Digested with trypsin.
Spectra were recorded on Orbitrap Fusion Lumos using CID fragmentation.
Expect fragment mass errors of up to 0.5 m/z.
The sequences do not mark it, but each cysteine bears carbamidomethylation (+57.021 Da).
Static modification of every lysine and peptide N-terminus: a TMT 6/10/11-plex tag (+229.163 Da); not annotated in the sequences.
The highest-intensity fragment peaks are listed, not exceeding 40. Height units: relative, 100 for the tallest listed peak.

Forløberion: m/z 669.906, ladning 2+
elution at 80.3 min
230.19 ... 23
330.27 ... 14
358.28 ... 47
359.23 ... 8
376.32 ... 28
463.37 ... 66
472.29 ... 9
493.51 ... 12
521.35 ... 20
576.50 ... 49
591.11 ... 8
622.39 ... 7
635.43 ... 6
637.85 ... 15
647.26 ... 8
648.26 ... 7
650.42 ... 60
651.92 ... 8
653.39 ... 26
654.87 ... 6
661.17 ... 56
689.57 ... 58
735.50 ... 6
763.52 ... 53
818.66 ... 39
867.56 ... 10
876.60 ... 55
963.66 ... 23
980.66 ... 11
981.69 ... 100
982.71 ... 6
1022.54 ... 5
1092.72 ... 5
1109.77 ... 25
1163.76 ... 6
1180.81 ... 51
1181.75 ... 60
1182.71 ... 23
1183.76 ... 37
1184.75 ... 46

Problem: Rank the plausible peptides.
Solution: QYELLSK - 0.99

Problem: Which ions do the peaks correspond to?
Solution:
* 981.69 = y(6)
* 463.37 = y(2)
* 650.42 = b(3)
* 689.57 = y(4)
* 661.17 = prec-H2O++
* 876.60 = b(5)
* 763.52 = b(4)
* 576.50 = y(3)
* 358.28 = b(1)
* 818.66 = y(5)
* 376.32 = y(1)
* 963.66 = b(6)
* 521.35 = b(2)
* 330.27 = a(1)
* 493.51 = a(2)
* 359.23 = b(1) 13C
* 622.39 = a(3)
* 735.50 = a(4)
* 982.71 = y(6) 13C

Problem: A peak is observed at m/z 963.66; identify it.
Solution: m/z 963.66 is assigned as b(6), that is, the first 6 residues (QYELLS), charge 1+.

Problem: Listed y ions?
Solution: y1, y2, y3, y4, y5 and y6.

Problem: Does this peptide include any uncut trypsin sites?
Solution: It has none.